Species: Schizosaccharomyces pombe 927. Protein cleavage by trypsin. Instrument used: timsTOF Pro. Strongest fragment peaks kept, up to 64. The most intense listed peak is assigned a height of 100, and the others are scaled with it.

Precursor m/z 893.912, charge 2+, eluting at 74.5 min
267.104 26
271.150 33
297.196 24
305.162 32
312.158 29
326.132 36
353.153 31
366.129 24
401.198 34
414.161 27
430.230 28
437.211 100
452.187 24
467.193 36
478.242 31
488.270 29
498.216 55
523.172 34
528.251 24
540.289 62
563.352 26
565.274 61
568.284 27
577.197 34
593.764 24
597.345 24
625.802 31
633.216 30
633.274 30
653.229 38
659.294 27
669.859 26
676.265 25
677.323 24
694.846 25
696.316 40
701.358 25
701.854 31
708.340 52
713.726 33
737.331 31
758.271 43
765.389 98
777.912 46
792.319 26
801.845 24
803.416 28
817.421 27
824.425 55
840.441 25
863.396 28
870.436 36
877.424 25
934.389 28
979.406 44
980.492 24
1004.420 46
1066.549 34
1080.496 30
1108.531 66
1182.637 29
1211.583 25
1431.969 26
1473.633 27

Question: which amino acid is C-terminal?
That is arginine (R).

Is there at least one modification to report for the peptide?
None to report.

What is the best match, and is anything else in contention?
ALESDYEDVSIQFDR
Match probability: 0.99

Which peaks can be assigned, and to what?
366.129 -> SDY internal, 401.198 -> b4, 437.211 -> y3, 498.216 -> b5-H2O, 565.274 -> y4, 737.331 -> y12 2+, 765.389 -> y6, 801.845 -> y13 2+, 1004.420 -> b9-H2O, 1108.531 -> y9, 1473.633 -> y12

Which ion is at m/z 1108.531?
The peak at m/z 1108.531 belongs to y9, i.e. the last 9 residues (EDVSIQFDR), charge 1+.

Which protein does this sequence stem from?
Sorting nexin-4 (snx4, O14243), residues 206 to 220.